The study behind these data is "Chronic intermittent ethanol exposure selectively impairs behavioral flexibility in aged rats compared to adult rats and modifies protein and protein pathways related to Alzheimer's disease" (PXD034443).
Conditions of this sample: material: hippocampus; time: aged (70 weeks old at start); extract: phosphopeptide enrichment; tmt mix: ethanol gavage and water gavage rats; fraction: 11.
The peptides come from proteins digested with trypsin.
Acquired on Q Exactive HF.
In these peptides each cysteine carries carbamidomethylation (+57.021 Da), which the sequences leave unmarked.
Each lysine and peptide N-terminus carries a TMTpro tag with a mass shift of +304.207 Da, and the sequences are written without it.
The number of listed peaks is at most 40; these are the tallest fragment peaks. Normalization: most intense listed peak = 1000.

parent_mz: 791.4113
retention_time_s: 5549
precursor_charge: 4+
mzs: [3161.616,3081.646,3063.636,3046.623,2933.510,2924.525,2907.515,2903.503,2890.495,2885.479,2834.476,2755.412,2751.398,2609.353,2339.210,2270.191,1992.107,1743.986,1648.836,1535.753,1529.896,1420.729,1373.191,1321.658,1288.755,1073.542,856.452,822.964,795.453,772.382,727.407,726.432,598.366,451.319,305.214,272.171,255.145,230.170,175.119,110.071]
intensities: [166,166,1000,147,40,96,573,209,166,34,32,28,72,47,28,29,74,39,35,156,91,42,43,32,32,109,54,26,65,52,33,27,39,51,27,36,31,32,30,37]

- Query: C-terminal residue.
  R = arginine.

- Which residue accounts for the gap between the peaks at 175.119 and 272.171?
  With a residue mass of 97.053, proline (P) matches the gap of 97.052.

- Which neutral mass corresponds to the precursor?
  3161.616 Da, the result of (m/z minus 1.00728) times 4.

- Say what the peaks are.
  immonium H (110.071); y1 (175.119); y2-NH3 (255.145); y2 (272.171); tag ion (305.214); y6 (598.366); b3 (726.432); y7 (727.407); b4-H3PO4 (795.453); y12^2+ (822.964); y8 (856.452); b6-H3PO4 (1073.542); y9 (1288.755); b8-H3PO4 (1321.658); b9-H3PO4 (1420.729); y11 (1529.896); b10-H3PO4 (1535.753); b11-H3PO4 (1648.836); y13 (1743.986); y15 (1992.107); y17 (2270.191); y18-H3PO4 (2339.210); b17-H3PO4 (2609.353)

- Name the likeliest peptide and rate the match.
  RQHS(+79.97)YDTFVDLQKEEAALAPR [firm]